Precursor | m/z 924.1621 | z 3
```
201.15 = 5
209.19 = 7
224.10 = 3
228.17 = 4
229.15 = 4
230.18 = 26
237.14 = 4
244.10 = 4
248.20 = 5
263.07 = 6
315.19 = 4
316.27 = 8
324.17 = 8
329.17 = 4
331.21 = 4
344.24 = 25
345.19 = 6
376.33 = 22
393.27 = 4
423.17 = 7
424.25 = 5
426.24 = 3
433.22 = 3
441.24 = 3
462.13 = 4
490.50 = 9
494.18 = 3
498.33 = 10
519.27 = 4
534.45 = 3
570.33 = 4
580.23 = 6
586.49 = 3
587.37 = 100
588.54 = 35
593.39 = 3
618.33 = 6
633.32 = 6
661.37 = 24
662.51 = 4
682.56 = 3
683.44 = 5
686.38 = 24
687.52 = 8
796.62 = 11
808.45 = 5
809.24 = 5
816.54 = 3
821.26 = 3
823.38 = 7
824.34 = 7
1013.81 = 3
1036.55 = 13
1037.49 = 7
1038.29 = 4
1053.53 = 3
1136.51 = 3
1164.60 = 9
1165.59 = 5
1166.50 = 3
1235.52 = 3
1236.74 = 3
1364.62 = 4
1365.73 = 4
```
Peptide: (+229.16)-NPGYFDIQAENLGIWHVPNK(+229.16) (very strong)
Modifications: a TMT 6/10/11-plex tag on the N-terminus and a TMT 6/10/11-plex tag on K20; Molecular formula: C123[13C]8H194N30[15N]2O34; Calculated monoisotopic mass: 2769.4644 Da; Intensity explained: 60%; Backbone bonds with an ion: 13 of 19
Annotation: {"316.27": "a1", "344.24": "b1", "376.33": "y1", "441.24": "b2", "490.50": "y2", "498.33": "b3", "570.33": "y3-NH3", "587.37": "y3", "588.54": "y3 13C", "661.37": "b4", "662.51": "b4 13C", "686.38": "y4", "687.52": "y4 13C", "796.62": "b12++", "808.45": "b5", "1036.55": "b7", "1037.49": "b7 13C", "1164.60": "b8", "1364.62": "b10"}

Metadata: The biological material was derived from Mus musculus. The protease here was trypsin. The spectra were recorded on Orbitrap Eclipse. Fragment m/z values are accurate only to about 0.5.